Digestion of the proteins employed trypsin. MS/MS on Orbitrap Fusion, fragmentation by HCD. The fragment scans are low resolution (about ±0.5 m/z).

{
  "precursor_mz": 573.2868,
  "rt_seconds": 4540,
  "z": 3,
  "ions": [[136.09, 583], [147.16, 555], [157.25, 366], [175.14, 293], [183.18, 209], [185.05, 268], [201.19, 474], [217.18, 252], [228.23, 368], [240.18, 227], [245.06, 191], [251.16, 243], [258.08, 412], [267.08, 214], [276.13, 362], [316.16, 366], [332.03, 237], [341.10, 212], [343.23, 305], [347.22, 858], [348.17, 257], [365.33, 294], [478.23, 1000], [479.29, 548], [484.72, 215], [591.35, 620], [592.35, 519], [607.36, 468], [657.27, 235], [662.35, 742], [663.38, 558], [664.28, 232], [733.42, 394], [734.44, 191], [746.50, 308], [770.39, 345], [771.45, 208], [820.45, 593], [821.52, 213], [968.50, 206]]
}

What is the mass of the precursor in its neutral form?
It comes to 1716.839 Da, via (m/z − 1.00728) × 3.

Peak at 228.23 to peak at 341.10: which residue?
The match is leucine or isoleucine (L/I): gap 112.87, residue mass 113.08.

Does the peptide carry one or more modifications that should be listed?
The answer is no.

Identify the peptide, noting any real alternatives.
LNLHEYQSAALMAEK
Confidence in the match: 0.99
Alternative assignments: none

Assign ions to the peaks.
{"y4": 478.23, "y3": 347.22, "y6": 662.35, "y5": 591.35, "y8": 820.45, "immonium Y": 136.09, "y1": 147.16, "b5": 607.36, "y7": 733.42, "b2": 228.23, "y2": 276.13, "b6": 770.39, "y6^2": 332.03, "b8-NH3^2 or b8-H2O^2": 484.72, "y8 isotope": 821.52, "b3": 341.10, "b6 isotope": 771.45, "b8-NH3": 968.50, "y7 isotope": 734.44}

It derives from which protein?
Succinate--CoA ligase [ADP-forming] subunit beta, mitochondrial (AB1Y20_012621, A0AB34IL53), residues 19 to 33.

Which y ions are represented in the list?
y1, y2, y3, y4, y5, y6, y7 and y8.